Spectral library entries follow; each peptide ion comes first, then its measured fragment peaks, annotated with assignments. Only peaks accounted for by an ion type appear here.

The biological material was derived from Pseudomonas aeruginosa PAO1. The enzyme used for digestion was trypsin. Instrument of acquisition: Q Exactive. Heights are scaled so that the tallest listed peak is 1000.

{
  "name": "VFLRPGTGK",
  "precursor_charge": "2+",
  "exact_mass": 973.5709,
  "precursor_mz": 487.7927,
  "mz_array": [70.066,72.081,84.081,86.097,112.087,120.081,129.102,130.087,147.113,159.077,186.124,204.134,219.149,247.144,364.726,438.259,441.247,459.257,516.329,615.359,710.437,728.442,828.475,875.513],
  "intensity_array": [174,886,316,520,50,488,1000,121,210,25,25,121,672,251,61,420,28,180,132,97,24,510,60,238],
  "ion": ["immonium P","immonium V","immonium K-NH3","immonium L/I","immonium R-NH3","immonium F","y1-H2O","y1-NH3","y1","int. GT","y2-H2O","y2","a2","b2","y7++","y8++","y5-H2O","y5","b4","y6","y7-H2O","y7","b8","y8"]
}
Certainty: 99%

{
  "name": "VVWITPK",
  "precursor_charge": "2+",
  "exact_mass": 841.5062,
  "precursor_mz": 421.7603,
  "mz_array": [70.066,72.081,84.081,86.097,129.102,130.086,147.113,159.092,171.149,197.128,199.144,215.139,226.155,244.165,258.161,272.176,286.155,300.171,314.178,327.202,345.213,401.217,412.753,440.288,458.298,644.377,743.442],
  "intensity_array": [133,1000,56,429,97,28,57,158,788,13,199,14,58,420,22,57,24,58,107,30,197,40,48,35,78,231,13],
  "ion": ["immonium P","immonium V","immonium K-NH3","immonium L/I","y1-H2O","y1-NH3","y1","immonium W","a2","int. IT-H2O","b2","int. IT","y2-H2O","y2","int. VW-CO","int. WI-CO","int. VW","int. WI","y5-NH3++","y3-H2O","y3","int. WIT","precursor-H2O++","y4-H2O","y4","y5","y6"]
}
Certainty: 99%